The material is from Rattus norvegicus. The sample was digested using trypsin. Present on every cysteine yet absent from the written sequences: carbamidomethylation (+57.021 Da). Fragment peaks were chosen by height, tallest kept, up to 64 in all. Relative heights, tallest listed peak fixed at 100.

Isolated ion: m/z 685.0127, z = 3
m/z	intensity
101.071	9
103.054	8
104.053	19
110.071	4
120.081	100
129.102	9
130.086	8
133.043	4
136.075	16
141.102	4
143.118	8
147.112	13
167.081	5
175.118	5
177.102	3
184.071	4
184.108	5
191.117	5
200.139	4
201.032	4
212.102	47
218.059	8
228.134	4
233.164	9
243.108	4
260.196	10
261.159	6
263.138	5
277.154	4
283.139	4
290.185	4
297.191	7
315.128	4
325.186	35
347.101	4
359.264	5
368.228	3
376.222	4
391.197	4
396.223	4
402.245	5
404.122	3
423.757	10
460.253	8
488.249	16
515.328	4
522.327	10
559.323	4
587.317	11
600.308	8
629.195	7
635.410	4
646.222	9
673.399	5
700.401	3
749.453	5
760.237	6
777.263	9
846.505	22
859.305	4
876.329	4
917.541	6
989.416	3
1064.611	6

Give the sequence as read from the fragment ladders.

The uncharged mass of the precursor at m/z 685.0127 (3+) is 2052.016 Da.

We read the y series from the C-terminus, starting from water plus a proton (19.018):
y1 147.112: +128.094 = K
y2 260.196: +113.084 = L/I
y3 359.264: +99.068 = V
y4 522.327: +163.063 = Y
y5 635.410: +113.083 = L/I
y6 749.453: +114.043 = N
y7 846.505: +97.052 = P
y8 917.541: +71.036 = A
y9 1064.611: +147.070 = F
Final y -> MH+: 988.41 = a gap (residues unknown)

For the b series, read from the N-terminus and start from a proton (1.007):
b2 218.059: +217.052 = a mass that would fit C(+57.02) + G
b ion 404.122: +186.063 = a mass that would fit W, or A + D, or E + G
b ion 646.222: +242.100 = a mass that would fit N + Q
b ion 777.263: +131.041 = M
b ion 876.329: +99.066 = V
b ion 989.416: +113.087 = L/I

That gives (217.052 Da)(186.063 Da)(242.100 Da)MVLFAPNLYVLK; these steps do not settle the rest. L is written for L/I.

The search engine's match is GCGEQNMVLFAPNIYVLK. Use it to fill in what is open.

217.052 = GC(cam) (calculated 217.052)
186.063 = GE (calculated 186.064)
242.100 = QN (calculated 242.102)
Total: 2052.017 Da calculated, 2052.016 Da from the precursor.

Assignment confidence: high, 99%
Fragment assignments:
147.11 y1
260.20 y2
359.26 y3
522.33 y4
635.41 y5
749.45 y6
846.51 y7
423.76 y7²⁺
917.54 y8
1064.61 y9
218.06 b2
404.12 b4
646.22 b6
777.26 b7
876.33 b8
989.42 b9
129.10 y1-H2O
130.09 y1-NH3
629.20 b6-NH3
760.24 b7-NH3
859.31 b8-NH3
184.11 internal PN-CO
200.14 internal NI-CO
212.10 internal PN
228.13 internal NI
233.16 internal LF-CO
243.11 internal QN
261.16 internal LF
263.14 internal YV
277.15 internal IY
283.14 internal APN
315.13 internal GEQ
325.19 internal PNI
347.10 internal CGE
376.22 internal IYV
391.20 internal NIY
396.22 internal APNI
488.25 internal PNIY
587.32 internal PNIYV
700.40 internal PNIYVL
101.07 Imm-Q
104.05 Imm-M
120.08 Imm-F
133.04 Imm-C(cam)
136.08 Imm-Y